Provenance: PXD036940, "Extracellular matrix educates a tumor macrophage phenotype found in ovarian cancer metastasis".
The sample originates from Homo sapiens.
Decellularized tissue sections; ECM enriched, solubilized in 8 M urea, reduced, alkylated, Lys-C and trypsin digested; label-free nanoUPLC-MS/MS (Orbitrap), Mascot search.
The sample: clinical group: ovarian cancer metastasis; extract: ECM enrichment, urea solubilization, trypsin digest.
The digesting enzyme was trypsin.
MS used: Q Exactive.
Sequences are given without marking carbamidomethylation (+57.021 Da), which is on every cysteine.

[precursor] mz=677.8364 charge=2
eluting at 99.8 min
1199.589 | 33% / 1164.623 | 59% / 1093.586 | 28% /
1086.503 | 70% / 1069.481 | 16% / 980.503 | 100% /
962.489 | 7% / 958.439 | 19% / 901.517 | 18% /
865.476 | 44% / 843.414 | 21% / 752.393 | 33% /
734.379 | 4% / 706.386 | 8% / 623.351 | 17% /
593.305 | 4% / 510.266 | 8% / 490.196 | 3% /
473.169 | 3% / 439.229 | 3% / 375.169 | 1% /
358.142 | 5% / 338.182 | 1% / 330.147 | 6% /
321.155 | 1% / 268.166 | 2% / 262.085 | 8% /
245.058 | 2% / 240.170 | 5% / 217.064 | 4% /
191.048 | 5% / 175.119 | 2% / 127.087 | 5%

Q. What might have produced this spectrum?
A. [Carbamyl]-M[Oxidation]ALDIEIATYR (confidence 90%)

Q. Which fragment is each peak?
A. 980.50 (y8+), 1164.62 (y10+), 865.48 (y7+), 752.39 (y6+), 1093.59 (y9+), 623.35 (y5+), 262.09 (b2+), 510.27 (y4+), 962.49 (y8-H2O+), 191.05 (b1+), 734.38 (y6-H2O+), 439.23 (y3+), 490.20 (b4+), 175.12 (y1+), 338.18 (y2+), 321.16 (y2-NH3+), 375.17 (b3+)

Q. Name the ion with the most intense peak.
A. m/z: 980.503 | Ion: y8+ | Description: the last 8 residues (DIEIATYR), charge 1+